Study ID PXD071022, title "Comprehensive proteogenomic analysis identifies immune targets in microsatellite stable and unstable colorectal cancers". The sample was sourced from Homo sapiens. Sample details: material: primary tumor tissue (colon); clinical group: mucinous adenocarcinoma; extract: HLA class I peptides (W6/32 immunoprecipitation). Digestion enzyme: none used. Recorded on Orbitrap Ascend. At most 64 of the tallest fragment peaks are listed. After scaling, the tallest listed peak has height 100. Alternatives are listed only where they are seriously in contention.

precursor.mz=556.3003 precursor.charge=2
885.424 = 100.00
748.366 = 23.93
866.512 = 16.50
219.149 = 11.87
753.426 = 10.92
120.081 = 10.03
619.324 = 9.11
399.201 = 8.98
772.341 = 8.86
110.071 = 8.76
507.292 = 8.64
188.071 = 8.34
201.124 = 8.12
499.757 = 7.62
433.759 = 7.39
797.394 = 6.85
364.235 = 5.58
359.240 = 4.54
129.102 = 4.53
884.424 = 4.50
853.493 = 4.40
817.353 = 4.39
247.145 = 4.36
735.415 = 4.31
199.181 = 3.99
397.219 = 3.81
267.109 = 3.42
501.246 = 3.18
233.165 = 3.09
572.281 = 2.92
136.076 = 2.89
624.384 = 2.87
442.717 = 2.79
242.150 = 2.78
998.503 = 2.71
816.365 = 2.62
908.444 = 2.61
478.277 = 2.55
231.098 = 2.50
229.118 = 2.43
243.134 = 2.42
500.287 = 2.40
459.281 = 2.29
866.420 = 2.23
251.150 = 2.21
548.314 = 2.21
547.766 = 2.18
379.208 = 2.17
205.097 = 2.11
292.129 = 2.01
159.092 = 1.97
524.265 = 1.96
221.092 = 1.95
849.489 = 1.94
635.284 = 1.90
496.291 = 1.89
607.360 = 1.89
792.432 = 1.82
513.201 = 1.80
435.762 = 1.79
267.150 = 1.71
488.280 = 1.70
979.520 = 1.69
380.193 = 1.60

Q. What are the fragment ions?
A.
885.424	y7+
748.366	y6+
619.324	y5+
110.071	imm(H)
499.757	y8++
364.235	b3+
359.240	y3+
247.145	b4++
199.181	a2+
267.109	int. HE
998.503	y8+
251.150	int. LH
488.280	y4+
380.193	int. LHE

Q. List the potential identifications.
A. ILHEMEARL
Est. probability: 0.99
Apparently also in the isolation window: VFIEKVHQL, 2+, precursor 556.83. Ions: y3+ 397.219, y4+ 496.291, y5+ 624.384, y6+ 753.426, b7+ 853.493, y7+ 866.512